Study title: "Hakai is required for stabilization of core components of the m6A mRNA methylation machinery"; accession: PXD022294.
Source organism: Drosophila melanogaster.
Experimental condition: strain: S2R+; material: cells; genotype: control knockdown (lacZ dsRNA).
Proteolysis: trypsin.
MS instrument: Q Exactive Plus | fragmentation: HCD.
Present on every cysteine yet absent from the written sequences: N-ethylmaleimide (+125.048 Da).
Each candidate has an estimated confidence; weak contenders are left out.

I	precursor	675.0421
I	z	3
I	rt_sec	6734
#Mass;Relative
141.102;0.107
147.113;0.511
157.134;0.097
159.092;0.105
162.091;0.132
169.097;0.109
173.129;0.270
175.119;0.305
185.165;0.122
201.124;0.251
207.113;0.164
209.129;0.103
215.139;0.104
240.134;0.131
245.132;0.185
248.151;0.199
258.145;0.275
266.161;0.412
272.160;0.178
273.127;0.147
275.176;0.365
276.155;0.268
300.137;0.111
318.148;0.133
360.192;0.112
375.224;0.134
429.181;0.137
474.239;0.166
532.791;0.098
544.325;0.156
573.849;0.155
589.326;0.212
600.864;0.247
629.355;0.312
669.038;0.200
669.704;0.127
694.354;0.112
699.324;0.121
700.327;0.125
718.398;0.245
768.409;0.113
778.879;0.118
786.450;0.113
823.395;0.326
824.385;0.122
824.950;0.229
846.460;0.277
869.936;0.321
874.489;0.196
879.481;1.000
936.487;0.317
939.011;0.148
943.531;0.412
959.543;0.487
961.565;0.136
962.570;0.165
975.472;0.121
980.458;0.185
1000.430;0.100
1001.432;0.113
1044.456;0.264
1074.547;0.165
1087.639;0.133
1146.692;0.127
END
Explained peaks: 147.11 y1+, 215.14 int TL, 248.15 b2-H2O+, 258.15 y2-H2O+, 266.16 b2+, 276.16 y2+, 375.22 y3+, 532.79 b9++, 544.33 y9++, 600.86 y10++, 629.36 y16+++, 669.04 parent-H2O+++, 694.35 b6+, 718.40 y6+, 768.41 b13++, 786.45 y13++, 823.40 b7+, 824.95 b14++, 846.46 y7+, 874.49 b15++, 879.48 y15++, 936.49 b8+, 939.01 b16++, 943.53 y16++, 959.54 y8+, 1087.64 y9+
Rank 1: HKGELEELKLQETLVEK
ID confidence: confident
Not ruled out: n/a
Modifications: none
Calculated monoisotopic mass: 2022.0997 Da
Precursor error: +2.3 ppm
Intensity explained: 53%
Bonds covered: 13 of 16
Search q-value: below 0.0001
Precursor neutral mass: 2022.104 Da